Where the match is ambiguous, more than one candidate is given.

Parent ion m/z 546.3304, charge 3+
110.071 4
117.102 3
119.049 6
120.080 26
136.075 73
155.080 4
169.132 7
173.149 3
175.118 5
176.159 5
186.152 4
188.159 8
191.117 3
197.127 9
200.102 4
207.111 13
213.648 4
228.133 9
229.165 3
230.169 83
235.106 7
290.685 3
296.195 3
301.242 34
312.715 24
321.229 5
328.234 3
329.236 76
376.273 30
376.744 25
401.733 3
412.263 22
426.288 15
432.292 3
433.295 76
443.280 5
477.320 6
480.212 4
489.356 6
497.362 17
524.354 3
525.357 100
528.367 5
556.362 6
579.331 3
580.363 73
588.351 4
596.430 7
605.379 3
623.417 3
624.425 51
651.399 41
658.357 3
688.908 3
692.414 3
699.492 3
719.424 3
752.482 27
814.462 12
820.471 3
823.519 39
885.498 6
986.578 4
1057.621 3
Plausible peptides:
- [TMT6plex]-VPVVQAYAFGK[TMT6plex] [firm, 99%]
PTMs: a TMT 6/10/11-plex tag on the N-terminus and a TMT 6/10/11-plex tag on K11 | Matched intensity: 81% | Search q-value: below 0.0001 | Measured neutral mass: 1635.969 Da
Fragment assignments: 120.08: imm. F | 136.08: imm. Y | 169.13: int PV-28 | 197.13: int PV | 200.10: int QA | 207.11: int AY-28 | 228.13: int VQ | 230.17: cleaved tag | 235.11: int AY | 290.69: y3^2 | 296.20: int PVV | 301.24: a1 | 329.24: b1 | 376.27: y1 | 426.29: b2 | 433.30: y2 | 497.36: a3 | 525.36: b3 | 580.36: y3 | 596.43: a4 | 624.43: b4 | 651.40: y4 | 658.36: int PVVQAY | 752.48: b5 | 814.46: y5 | 823.52: b6 | 885.50: y6 | 986.58: b7 | 1057.62: b8

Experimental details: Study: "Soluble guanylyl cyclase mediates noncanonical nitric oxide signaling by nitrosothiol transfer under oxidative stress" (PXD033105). The study covers Mus musculus and Rattus norvegicus. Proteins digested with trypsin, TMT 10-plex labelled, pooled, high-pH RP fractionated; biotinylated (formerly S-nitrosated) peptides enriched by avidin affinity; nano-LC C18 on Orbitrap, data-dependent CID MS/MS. Digest: trypsin. Recorded on Q Exactive HF.